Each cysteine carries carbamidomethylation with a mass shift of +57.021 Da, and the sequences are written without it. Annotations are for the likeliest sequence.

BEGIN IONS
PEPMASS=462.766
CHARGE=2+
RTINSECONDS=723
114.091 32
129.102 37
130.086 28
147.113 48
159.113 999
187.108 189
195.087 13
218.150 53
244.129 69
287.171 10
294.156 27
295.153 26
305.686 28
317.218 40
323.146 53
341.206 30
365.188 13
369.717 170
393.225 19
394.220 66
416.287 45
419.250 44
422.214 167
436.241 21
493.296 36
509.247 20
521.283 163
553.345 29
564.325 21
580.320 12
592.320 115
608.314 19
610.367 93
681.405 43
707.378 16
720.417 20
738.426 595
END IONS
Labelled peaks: y1 (147.113); y2 (218.150); y3 (317.218); y4 (416.287); y5 (553.345); y6 (610.367); y6^2 (305.686); y7 (681.405); y7^2 (341.206); y8 (738.426); y8^2 (369.717); y9^2 (419.250); b2 (187.108); b3 (244.129); b6 (509.247); b7 (608.314); b8 (707.378); y1-H2O (129.102); y1-NH3 (130.086); a2 (159.113); a7 (580.320); internal-GH (195.087); internal-GHV (294.156); internal-GAGH (323.146); internal-GHVV (393.225)
Putative peptide: SVGAGHVVAK
ID confidence: secure
Elemental formula: C40H69N13O12 | Calculated mass: 923.5189 Da | Matched intensity: 80% | Bonds covered: 9 of 9

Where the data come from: Recorded for this sample: run type: standard. Fragment ions were generated by HCD. No biological sample was used; the peptides were synthesised.